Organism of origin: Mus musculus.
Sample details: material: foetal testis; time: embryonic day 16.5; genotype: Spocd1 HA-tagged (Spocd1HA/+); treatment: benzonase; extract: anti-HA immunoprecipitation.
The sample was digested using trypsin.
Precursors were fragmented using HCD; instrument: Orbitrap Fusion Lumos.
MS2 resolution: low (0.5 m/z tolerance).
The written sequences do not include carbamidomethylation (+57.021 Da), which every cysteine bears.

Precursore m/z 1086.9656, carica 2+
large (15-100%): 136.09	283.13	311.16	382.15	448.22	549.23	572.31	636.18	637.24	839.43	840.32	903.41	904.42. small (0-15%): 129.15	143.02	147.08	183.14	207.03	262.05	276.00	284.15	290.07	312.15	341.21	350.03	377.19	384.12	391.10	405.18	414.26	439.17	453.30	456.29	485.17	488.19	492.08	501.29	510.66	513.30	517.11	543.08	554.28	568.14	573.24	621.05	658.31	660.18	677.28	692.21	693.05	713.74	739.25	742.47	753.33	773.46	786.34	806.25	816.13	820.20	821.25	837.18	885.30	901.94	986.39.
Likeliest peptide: YFAYDCESSFPGISTGPM[Oxidation]K (0.99)
PTMs: oxidation on M18
Error: -0.6 ppm
Source protein: Laminin subunit beta-1 (Lamb1, P02469)
Location: 165-183
Organism: Mus musculus
Order taken from the database: Y1-F2, Y4-D5, E7-F10, G12-I13, P17-M18
Peak assignments: y1+ +K 147.08; y3+ +PM[Oxidation] 391.10; y4+ +G 448.22; y5+ +T 549.23; y6+ +S 636.18; y8+ +GI 806.25; y9+ +P 903.41; y13++ 677.28; b2+ +YF 311.16; b3+ +A 382.15; b5+ +YD 660.18; b6+ +C 820.20; y1-H2O+ 129.15; y2-H2O+ 276.00; a2+ 283.13; a4+ 517.11; y6+ iso1 637.24; y9+ iso1 904.42